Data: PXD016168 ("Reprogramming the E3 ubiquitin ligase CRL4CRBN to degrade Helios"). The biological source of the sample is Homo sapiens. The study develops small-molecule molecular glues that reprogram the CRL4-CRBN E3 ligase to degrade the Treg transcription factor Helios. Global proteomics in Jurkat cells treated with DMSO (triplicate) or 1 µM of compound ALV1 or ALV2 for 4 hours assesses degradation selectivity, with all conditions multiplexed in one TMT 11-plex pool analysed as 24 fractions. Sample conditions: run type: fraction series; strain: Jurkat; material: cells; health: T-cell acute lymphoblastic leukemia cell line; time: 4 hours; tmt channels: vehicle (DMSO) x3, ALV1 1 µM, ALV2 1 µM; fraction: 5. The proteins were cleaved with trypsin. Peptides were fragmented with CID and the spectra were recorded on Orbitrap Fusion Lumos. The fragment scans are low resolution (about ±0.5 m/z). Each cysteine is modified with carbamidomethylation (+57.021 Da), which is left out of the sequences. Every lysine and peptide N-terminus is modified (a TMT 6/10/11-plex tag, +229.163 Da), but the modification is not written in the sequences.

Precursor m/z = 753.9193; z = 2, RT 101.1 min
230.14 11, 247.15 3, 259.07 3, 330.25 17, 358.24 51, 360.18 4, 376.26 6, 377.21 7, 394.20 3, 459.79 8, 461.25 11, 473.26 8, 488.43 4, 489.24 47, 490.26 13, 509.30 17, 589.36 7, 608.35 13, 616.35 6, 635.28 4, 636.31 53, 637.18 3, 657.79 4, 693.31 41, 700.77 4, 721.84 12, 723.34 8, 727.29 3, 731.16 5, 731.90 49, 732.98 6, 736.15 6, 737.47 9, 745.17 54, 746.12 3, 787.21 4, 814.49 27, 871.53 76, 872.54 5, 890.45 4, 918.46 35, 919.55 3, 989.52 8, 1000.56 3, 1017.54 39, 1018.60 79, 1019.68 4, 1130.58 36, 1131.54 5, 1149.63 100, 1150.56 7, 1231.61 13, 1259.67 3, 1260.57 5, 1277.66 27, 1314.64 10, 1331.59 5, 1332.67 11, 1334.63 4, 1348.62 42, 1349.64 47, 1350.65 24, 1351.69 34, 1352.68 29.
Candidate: QMFGPQVLTTR
Conf.: secure, 99%
Bond coverage: 9 of 10 | Protein's organism: Homo sapiens | Precursor neutral mass: 1505.824 Da | Residues the ladder does not order: P5-Q6
Explained peaks: {"y3": 377.21, "y4": 490.26, "y5": 589.36, "y7": 814.49, "y8": 871.53, "y9": 1018.60, "y10": 1149.63, "b1": 358.24, "b2": 489.24, "b3": 636.31, "b4": 693.31, "b6": 918.46, "b7": 1017.54, "b8": 1130.58, "b9": 1231.61, "b10": 1332.67, "y2-NH3": 259.07, "y3-NH3": 360.18, "y4-NH3": 473.26, "b10-H2O": 1314.64, "a1": 330.25, "a2": 461.25, "a3": 608.35, "a6": 890.45, "a7": 989.52, "precursor-H2O++": 745.17, "b3 iso1": 637.18, "y8 iso1": 872.54, "b6 iso1": 919.55, "y9 iso1": 1019.68, "y10 iso1": 1150.56}